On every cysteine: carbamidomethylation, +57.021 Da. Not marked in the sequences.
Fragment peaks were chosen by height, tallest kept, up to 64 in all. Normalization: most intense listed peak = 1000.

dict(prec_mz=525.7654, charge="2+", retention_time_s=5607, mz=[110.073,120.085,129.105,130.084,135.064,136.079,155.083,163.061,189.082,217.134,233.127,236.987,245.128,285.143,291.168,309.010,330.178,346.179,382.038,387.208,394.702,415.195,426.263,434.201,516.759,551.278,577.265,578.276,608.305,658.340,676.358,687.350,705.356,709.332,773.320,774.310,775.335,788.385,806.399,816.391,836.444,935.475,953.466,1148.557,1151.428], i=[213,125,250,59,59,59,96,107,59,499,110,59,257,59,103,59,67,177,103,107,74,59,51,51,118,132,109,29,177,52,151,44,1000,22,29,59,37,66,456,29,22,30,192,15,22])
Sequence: PFTPGPYSGK
Confidence: 0.99
Modifications: none | Molecular formula: C50H71N11O14 | Precursor mass error: -1.9 ppm | Explained intensity: 63% | Cleavages seen: 6 of 9 | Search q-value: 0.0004 | Observed mass: 1049.516 Da | Residues whose order the peaks leave open: P6-Y7, S8-K10
What each peak is: 136.079 Y immonium, 155.083 int(PG), 217.134 a2, 245.128 b2, 291.168 y3, 346.179 b3, 394.702 y8-H2O++, 415.195 int(PGPY), 516.759 precursor-H2O++, 551.278 y5, 608.305 y6, 687.350 y7-H2O, 705.356 y7, 788.385 y8-H2O, 806.399 y8, 935.475 y9-H2O, 953.466 y9

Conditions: Conditions of this sample: organism: Hordeum vulgare; strain: Golden Promise; material: embryo; extract: phosphopeptide enrichment (HAMMOC, titania). Proteolysis was carried out with trypsin. Mass spectrometer: TripleTOF 5600.